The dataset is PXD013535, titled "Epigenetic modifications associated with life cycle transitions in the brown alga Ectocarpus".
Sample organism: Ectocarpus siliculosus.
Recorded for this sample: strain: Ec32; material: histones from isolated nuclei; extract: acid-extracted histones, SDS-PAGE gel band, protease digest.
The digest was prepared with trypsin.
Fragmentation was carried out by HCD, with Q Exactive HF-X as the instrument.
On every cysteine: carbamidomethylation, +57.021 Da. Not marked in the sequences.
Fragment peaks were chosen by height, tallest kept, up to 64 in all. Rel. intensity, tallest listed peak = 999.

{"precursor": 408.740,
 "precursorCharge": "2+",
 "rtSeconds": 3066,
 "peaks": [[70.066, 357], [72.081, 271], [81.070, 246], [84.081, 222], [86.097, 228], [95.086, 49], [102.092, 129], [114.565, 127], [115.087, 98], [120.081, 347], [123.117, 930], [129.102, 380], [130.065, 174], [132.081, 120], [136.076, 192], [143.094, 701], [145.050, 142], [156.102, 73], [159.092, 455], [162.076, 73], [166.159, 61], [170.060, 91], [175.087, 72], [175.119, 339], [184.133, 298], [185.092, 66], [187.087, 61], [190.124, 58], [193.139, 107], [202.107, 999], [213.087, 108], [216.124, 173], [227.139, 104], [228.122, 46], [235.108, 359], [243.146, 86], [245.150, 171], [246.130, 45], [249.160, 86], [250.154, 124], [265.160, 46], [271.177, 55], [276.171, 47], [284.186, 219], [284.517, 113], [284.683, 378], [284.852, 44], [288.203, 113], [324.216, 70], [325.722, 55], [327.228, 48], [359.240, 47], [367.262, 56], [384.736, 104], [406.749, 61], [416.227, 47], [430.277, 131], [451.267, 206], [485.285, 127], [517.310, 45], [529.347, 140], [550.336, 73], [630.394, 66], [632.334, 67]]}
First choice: WTVAALR (confident)
Formula: C38H61N11O9; Calculated monoisotopic mass: 815.4654 Da; Explained intensity: 17%; Bond coverage: 6 of 6; Organism: Ectocarpus siliculosus; Measured neutral mass: 815.465 Da
Fragment matches: 72.081 -> imm(V), 86.097 -> imm(L/I), 159.092 -> imm(W), 175.119 -> y1, 271.177 -> y2-NH3, 288.203 -> y2, 359.240 -> y3, 430.277 -> y4, 529.347 -> y5, 630.394 -> y6